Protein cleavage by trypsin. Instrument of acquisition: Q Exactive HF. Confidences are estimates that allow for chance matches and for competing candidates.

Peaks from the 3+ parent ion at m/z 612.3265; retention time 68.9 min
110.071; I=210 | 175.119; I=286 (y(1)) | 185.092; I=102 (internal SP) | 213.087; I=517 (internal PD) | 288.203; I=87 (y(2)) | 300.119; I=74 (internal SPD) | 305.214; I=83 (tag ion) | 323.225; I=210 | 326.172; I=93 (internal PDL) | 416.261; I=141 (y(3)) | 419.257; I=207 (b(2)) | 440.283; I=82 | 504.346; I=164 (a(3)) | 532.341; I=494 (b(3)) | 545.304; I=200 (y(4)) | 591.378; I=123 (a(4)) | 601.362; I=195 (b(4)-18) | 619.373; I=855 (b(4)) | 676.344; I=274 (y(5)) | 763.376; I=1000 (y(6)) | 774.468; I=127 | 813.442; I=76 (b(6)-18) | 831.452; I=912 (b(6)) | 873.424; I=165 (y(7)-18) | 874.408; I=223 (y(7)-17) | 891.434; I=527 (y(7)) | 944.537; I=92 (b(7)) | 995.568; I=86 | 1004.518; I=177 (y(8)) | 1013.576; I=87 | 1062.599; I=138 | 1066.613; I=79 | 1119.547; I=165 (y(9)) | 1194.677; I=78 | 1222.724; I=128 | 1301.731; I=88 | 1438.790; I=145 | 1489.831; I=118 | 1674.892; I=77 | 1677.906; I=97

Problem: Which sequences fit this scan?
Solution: [TMTpro]-GGLSPDLQSMEQIR - firm, 99%

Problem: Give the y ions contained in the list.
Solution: y1, y2, y3, y4, y5, y6, y7, y8 and y9.

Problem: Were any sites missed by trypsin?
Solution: Zero missed sites.

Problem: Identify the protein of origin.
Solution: Serine/threonine-protein phosphatase PP1-alpha catalytic subunit (Ppp1ca, P62138), residues 174 to 187; it is shared, with other genes numbering 3.